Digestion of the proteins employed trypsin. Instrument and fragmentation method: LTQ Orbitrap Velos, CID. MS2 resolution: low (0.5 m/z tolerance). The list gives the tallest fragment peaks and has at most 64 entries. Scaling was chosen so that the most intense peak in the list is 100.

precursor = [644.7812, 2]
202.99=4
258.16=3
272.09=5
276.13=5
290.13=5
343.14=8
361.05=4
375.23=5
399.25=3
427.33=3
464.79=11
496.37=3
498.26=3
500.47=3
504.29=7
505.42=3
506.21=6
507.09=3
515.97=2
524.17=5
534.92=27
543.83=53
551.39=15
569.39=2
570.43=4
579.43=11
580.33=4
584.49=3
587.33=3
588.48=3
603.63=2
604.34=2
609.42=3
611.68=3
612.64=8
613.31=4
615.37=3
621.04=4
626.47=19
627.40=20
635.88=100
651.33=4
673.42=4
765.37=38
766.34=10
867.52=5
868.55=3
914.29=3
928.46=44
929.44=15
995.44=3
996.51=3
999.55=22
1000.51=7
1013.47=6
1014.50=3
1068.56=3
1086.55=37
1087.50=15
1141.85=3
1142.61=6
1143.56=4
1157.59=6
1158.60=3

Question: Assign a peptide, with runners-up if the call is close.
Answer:
1. MASAYNM(ox)EVEK (prob. 99%)

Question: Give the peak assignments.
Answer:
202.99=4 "unassigned"
258.16=3 "y2-H2O"
272.09=5 "b3-H2O"
276.13=5 "y2"
290.13=5 "b3"
343.14=8 "b4-H2O"
361.05=4 "unassigned"
375.23=5 "y3"
399.25=3 "unassigned"
427.33=3 "unassigned"
464.79=11 "y7^2+"
496.37=3 "unassigned"
498.26=3 "unassigned"
500.47=3 "unassigned"
504.29=7 "y4"
505.42=3 "y4 isotope"
506.21=6 "b5-H2O"
507.09=3 "b5-H2O isotope"
515.97=2 "unassigned"
524.17=5 "b5"
534.92=27 "y9-H2O^2+"
543.83=53 "y9^2+"
551.39=15 "unassigned"
569.39=2 "unassigned"
570.43=4 "unassigned"
579.43=11 "y10^2+"
580.33=4 "unassigned"
584.49=3 "unassigned"
587.33=3 "unassigned"
588.48=3 "unassigned"
603.63=2 "unassigned"
604.34=2 "unassigned"
609.42=3 "unassigned"
611.68=3 "unassigned"
612.64=8 "unassigned"
613.31=4 "unassigned"
615.37=3 "unassigned"
621.04=4 "unassigned"
626.47=19 "unassigned"
627.40=20 "unassigned"
635.88=100 "prec-H2O^2+"
651.33=4 "y5"
673.42=4 "unassigned"
765.37=38 "y6"
766.34=10 "y6 isotope"
867.52=5 "unassigned"
868.55=3 "unassigned"
914.29=3 "unassigned"
928.46=44 "y7"
929.44=15 "y7 isotope"
995.44=3 "b9-H2O"
996.51=3 "b9-NH3"
999.55=22 "y8"
1000.51=7 "y8 isotope"
1013.47=6 "b9"
1014.50=3 "b9 isotope"
1068.56=3 "y9-H2O"
1086.55=37 "y9"
1087.50=15 "y9 isotope"
1141.85=3 "unassigned"
1142.61=6 "b10"
1143.56=4 "b10 isotope"
1157.59=6 "y10"
1158.60=3 "y10 isotope"

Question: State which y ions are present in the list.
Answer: y2, y3, y4, y5, y6, y7, y8, y9 and y10.

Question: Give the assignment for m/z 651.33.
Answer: Ion: y5. m/z: 651.33. Corresponds to the last 5 residues (MEVEK), charge 1+.